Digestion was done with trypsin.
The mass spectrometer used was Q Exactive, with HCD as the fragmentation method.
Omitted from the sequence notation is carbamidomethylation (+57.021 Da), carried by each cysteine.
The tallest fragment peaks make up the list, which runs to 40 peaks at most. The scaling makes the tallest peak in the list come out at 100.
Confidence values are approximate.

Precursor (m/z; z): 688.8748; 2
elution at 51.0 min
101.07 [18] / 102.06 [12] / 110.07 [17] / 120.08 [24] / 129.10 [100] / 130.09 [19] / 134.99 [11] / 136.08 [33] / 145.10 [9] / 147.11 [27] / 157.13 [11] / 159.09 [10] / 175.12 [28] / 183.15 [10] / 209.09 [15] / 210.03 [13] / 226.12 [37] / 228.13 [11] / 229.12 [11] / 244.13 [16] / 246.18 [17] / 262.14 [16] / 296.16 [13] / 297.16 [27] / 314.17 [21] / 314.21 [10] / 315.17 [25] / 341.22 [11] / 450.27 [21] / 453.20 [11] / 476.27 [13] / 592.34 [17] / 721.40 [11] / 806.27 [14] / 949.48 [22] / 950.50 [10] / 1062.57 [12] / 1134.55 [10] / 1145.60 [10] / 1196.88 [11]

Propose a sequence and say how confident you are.
DKALEVEAAGFVK (very high)

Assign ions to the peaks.
y1-18	129.10
b2-18	226.12
b3-18	297.16
y1	147.11
b3	315.17
imm(F)	120.08
y9	949.48
y4	450.27
internal-ALE	314.17
y1-17	130.09
y2	246.18
y6	592.34
b2	244.13
internal-ALE-18	296.16
y10	1062.57
imm(E)	102.06
y7	721.40

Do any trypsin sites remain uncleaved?
Yes, 1; the enzyme did not cut after K2.

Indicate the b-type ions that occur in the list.
b2 and b3.

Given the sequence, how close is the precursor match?
The calculated m/z is 688.8746, so the error is +0.2 ppm.